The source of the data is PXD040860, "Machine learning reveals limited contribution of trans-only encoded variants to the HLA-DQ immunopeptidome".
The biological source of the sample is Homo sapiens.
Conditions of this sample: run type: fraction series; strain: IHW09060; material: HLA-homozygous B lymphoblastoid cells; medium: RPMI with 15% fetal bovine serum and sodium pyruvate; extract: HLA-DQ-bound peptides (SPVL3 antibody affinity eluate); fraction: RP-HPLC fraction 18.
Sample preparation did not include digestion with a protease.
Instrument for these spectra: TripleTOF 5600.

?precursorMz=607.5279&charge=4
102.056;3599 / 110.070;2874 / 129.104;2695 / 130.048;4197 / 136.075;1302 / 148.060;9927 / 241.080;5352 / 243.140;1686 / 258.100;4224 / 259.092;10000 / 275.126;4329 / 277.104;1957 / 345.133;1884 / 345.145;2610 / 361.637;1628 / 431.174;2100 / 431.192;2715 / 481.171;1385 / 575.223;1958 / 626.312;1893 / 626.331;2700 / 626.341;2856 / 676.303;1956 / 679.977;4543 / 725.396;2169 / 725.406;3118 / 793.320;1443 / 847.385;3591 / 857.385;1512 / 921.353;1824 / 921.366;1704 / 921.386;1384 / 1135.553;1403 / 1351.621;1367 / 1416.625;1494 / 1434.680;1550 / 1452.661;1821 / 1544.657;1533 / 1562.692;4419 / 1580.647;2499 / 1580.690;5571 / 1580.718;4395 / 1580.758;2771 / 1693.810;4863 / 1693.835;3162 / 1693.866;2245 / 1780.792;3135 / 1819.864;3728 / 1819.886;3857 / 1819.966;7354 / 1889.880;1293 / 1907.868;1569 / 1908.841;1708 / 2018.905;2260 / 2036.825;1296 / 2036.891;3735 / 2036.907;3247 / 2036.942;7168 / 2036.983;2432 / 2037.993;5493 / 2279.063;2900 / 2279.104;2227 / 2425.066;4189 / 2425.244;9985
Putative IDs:
- HHGDQM(ox)AQKSQSTQISQELEE (high, 99%)
PTMs: oxidation on M6
Theoretical neutral mass: 2426.0768 Da
Matched intensity: 39%
Backbone bonds with an ion: 14 of 20
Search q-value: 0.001
Ion assignments:
| m/z | ion |
|---|---|
| 259.09 | y2-18 |
| 148.06 | y1 |
| 1580.69 | b14 |
| 1693.81 | b15 |
| 679.98 | b18^3 |
| 1562.69 | b14-18 |
| 275.13 | b2 |
| 130.05 | y1-18 |
| 102.06 | Imm-E |
| 847.39 | y7 |
| 1780.79 | b16 |
| 110.07 | Imm-H |
| 345.15 | internal SQE |
| 575.22 | b5 |
| 277.10 | y2 |
| 676.30 | b12^2 |
| 1452.66 | b13 |
| 1908.84 | b17 |
| 921.37 | b8 |
| 361.64 | b6^2 |
| 793.32 | b7 |
| 1351.62 | b12 |